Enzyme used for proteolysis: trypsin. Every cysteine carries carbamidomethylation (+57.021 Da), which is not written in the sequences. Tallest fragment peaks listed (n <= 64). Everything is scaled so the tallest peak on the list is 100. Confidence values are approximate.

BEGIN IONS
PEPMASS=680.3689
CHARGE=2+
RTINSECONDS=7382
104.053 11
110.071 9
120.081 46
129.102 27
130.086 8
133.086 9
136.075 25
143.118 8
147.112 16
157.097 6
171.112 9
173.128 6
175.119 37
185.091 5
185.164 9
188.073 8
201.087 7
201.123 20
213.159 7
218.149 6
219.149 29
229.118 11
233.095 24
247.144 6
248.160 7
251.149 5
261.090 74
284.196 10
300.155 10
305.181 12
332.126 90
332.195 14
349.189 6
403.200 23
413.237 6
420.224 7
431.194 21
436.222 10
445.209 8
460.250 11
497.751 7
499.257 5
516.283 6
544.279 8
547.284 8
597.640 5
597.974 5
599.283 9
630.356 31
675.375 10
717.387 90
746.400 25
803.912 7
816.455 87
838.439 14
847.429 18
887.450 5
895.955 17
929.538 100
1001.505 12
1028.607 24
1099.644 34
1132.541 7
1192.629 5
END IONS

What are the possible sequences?
  MEAVLVSGIAVDR [99%]

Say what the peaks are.
* 929.54 = y9
* 332.13 = b3
* 717.39 = y7
* 816.46 = y8
* 261.09 = b2
* 175.12 = y1
* 1099.64 = y11
* 630.36 = y6
* 1028.61 = y10
* 233.10 = a2
* 403.20 = a4
* 431.19 = b4
* 104.05 = M immonium
* 460.25 = y4
* 300.16 = EAV internal
* 284.20 = AVL internal
* 185.16 = VL-28 internal
* 171.11 = AV internal
* 544.28 = b5
* 143.12 = AV-28 internal
* 201.09 = EA internal
* 213.16 = VL internal
* 516.28 = a5
* 413.24 = EAVL internal

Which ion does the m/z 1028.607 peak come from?
m/z 1028.607, ion y10, the last 10 residues (VLVSGIAVDR), charge 1+.

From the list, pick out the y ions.
y1, y4, y6, y7, y8, y9, y10 and y11.